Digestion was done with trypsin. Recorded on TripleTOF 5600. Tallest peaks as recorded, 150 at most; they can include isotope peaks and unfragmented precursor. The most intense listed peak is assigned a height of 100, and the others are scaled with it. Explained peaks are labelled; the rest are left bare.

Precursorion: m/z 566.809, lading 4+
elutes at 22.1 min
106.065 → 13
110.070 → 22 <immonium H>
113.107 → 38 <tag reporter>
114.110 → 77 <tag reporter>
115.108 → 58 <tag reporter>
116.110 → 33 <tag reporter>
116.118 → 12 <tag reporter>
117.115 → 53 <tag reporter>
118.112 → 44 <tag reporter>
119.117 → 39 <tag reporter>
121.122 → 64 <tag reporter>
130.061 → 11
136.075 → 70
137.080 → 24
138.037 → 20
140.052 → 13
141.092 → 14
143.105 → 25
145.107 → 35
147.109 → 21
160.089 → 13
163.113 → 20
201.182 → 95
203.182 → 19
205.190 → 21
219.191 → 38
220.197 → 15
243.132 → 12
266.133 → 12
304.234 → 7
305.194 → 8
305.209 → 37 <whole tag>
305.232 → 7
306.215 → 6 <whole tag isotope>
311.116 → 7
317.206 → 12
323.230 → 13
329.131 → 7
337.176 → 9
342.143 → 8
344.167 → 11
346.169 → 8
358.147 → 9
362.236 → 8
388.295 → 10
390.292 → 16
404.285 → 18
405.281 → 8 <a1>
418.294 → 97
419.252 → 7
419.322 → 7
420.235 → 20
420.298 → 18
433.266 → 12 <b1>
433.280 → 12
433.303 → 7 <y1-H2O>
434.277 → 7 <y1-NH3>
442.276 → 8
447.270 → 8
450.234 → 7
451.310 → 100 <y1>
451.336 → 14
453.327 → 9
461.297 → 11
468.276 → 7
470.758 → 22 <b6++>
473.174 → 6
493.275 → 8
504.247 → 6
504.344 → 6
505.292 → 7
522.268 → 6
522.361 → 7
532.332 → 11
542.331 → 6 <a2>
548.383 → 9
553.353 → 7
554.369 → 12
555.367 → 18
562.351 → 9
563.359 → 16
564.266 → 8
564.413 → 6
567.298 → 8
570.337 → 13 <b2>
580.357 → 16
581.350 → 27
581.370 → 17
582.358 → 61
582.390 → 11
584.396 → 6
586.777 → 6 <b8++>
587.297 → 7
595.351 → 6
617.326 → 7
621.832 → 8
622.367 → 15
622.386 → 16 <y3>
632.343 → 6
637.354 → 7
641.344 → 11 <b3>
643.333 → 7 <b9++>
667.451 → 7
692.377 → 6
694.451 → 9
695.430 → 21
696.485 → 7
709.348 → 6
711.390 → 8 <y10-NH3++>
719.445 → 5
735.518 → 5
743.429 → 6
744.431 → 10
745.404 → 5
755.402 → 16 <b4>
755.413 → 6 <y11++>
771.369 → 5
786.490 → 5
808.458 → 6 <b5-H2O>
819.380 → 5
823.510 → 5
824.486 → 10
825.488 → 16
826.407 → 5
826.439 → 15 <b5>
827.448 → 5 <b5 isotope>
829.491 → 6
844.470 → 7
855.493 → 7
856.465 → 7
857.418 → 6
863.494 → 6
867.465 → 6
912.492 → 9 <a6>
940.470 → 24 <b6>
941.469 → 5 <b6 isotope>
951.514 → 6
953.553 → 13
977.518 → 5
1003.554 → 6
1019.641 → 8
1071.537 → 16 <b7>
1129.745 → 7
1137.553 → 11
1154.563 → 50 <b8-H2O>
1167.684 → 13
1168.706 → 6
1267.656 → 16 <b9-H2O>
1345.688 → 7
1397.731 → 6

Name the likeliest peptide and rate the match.
  [iTRAQ8plex]-QHANANMTIMLIGNK[iTRAQ8plex] - 99%

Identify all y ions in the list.
y1, y3 and y11.

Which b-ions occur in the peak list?
b1, b2, b3, b4, b5, b6, b7, b8 and b9.

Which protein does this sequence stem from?
Ras-related protein RABB1c (Ahy_A04g021041, A0A445DJI2), residues 106 to 120.